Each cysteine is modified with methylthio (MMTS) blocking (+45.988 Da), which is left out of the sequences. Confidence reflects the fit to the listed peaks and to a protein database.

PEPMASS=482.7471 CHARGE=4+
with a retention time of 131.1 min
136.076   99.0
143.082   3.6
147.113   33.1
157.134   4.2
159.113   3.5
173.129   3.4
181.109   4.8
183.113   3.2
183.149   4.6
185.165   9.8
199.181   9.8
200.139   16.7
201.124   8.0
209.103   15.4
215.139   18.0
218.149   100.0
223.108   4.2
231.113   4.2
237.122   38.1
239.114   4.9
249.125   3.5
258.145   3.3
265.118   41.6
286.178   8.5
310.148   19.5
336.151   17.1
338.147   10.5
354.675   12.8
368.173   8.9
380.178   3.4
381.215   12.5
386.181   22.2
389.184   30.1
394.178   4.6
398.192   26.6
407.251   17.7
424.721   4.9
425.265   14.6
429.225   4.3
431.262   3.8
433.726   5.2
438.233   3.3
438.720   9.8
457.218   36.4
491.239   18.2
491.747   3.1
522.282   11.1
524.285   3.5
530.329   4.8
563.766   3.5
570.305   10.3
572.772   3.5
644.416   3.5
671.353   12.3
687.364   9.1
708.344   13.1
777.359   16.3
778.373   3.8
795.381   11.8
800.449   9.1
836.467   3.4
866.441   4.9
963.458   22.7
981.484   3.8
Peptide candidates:
* RLHN[+0.9840]GESVSYLFTHAPV, 98%
Modifications: deamidation on N4
Molecular formula: C87H130N24O26
Calculated monoisotopic mass: 1926.9588 Da
Matched intensity: 46%
Bonds covered: 10 of 16
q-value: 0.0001
Order not fixed by the main ion series: R1-H3, G5-E6, V8-S9, T13-H14, P16-V17
Fragment assignments: 136.076 Y immonium, 457.218 internal-FTHA, 389.184 b7-18(2+), 398.192 b7(2+), 963.458 b9-18, 386.181 internal-FTH, 491.239 b9(2+), 215.139 y2, 407.251 b3, 777.359 b7-18, 708.344 b6, 354.675 b6(2+), 671.353 y6, 795.381 b7, 522.282 b4, 438.720 b8-18(2+), 368.173 internal-FTH-18, 286.178 y3, 981.484 b9, 524.285 y5, 572.772 b10(2+), 563.766 b10-18(2+)

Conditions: Origin (species): Saccharomyces cerevisiae. Sample details: material: whole cell lysate, affinity pulldown eluate; medium: YPD; time: mid-exponential phase. Cleaved with trypsin. Analysis was carried out on Q Exactive.